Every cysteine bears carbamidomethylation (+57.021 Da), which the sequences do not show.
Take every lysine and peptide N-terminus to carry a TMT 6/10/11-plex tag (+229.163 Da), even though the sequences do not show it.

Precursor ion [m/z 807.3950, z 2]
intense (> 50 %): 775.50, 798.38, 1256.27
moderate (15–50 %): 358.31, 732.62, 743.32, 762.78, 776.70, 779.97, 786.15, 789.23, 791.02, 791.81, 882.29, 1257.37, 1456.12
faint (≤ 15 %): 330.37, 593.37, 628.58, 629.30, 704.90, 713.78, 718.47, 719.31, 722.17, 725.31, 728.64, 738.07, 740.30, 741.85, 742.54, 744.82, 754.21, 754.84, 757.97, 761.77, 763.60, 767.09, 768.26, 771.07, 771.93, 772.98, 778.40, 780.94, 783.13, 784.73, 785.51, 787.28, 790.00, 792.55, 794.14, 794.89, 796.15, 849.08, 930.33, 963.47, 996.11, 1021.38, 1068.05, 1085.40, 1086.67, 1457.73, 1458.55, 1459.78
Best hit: QPYNCECGK
Posterior probability: 99%
PTMs: only the fixed ones
Molecular formula: C62[13C]8H110N16[15N]2O21S2
Error: +0.7 ppm
Explained intensity: 31%
Cleavages seen: 4 of 8
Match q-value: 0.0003
Source protein: Zinc finger protein 62 homolog (ZFP62, Q8NB50)
Protein positions: 811-819
Taxon: Homo sapiens
Precursor neutral mass: 1612.775 Da
Residues whose order the peaks leave open: P2-N4, C7-K9
Matched peaks:
593.37 → y3
722.17 → y4
882.29 → y5
1256.27 → y8
358.31 → b1
732.62 → b4
1021.38 → b6
330.37 → a1
798.38 → precursor-18^2
1257.37 → y8 M+1

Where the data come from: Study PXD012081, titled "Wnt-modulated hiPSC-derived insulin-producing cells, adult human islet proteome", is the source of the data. This one is from Homo sapiens. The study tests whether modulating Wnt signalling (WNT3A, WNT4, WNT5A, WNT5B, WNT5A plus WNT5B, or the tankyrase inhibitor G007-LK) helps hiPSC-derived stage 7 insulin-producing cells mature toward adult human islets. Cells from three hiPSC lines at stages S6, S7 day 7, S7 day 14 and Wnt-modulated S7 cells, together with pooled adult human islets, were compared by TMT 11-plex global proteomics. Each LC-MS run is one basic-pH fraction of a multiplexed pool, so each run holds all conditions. Sample details: run type: fraction series; material: hiPSC-derived pancreatic endocrine cells and adult pancreatic islets (mixed in TMT pool); extract: basic pH reversed-phase peptide fraction. Enzyme: trypsin. Spectra from Orbitrap Fusion, fragmentation method CID. Fragments were measured at unit resolution, so match them within 0.5 m/z.